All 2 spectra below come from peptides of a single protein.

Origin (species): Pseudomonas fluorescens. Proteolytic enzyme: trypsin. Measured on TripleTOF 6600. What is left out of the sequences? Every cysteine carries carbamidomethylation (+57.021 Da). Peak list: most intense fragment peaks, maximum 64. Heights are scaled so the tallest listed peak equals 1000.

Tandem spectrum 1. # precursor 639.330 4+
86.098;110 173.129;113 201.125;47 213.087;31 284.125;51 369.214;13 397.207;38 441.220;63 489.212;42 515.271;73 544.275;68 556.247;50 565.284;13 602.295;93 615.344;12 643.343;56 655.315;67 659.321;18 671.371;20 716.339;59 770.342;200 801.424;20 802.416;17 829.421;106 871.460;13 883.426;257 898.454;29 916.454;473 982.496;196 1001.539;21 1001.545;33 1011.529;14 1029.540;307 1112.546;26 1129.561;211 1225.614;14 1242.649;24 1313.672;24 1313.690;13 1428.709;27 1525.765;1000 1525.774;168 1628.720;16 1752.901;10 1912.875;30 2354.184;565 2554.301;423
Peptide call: SLGGIKDMGGLPDALFVIDVDHER - 0.99
Interpreted peaks:
441.220: y3 +HER
556.247: y4 +D
655.315: y5 +V
770.342: y6 +D
883.426: y7 +I
982.496: y8 +V
1129.561: y9 +F
565.284: y9²⁺
1242.649: y10 +L
1313.690: y11 +A
1428.709: y12 +D
1525.765: y13 +P
1752.901: y16 +GGL
2354.184: y22
201.125: b2 +SL
671.371: b7
802.416: b8 +M
916.454: b10 +GG
1029.540: b11 +L
515.271: b11²⁺
1112.546: y9-NH3
1225.614: y10-NH3
898.454: b10-H2O
1011.529: b11-H2O
173.129: a2
1001.545: a11
2554.301: precursor
213.087: internal PD
284.125: internal PDA
397.207: internal LPDA
544.275: internal PDALF
643.343: internal PDALFV
86.098: immonium L/I

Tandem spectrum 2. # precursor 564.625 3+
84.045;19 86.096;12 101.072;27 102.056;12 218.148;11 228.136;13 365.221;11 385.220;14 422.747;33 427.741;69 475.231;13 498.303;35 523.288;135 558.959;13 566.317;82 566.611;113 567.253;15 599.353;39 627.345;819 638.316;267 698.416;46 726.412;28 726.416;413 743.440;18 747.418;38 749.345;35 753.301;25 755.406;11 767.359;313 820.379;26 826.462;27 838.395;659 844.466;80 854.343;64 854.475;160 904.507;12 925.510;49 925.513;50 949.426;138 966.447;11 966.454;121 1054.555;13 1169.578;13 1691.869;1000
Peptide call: LRDLEVQAEDGTFAK - 0.99
Interpreted peaks:
218.148: y2 +AK
365.221: y3 +F
523.288: y5 +GT
638.316: y6 +D
767.359: y7 +E
838.395: y8 +A
966.454: y9 +Q
385.220: b3 +LRD
498.303: b4 +L
627.345: b5 +E
726.416: b6 +V
854.475: b7 +Q
427.741: b7²⁺
925.510: b8 +A
1054.555: b9 +E
1169.578: b10 +D
749.345: y7-H2O
820.379: y8-H2O
949.426: y9-NH3
599.353: a5
698.416: a6
1691.869: precursor
228.136: internal VQ
84.045: immonium E-H2O
86.096: immonium L/I
101.072: immonium Q
102.056: immonium E

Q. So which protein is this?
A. Small ribosomal subunit protein uS2 (rpsB, Q3KHB2).

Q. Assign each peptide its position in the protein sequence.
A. LRDLEVQAEDGTFAK (114-128), SLGGIKDMGGLPDALFVIDVDHER (147-170).

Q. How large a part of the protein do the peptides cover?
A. 39 out of 245 residues (16%).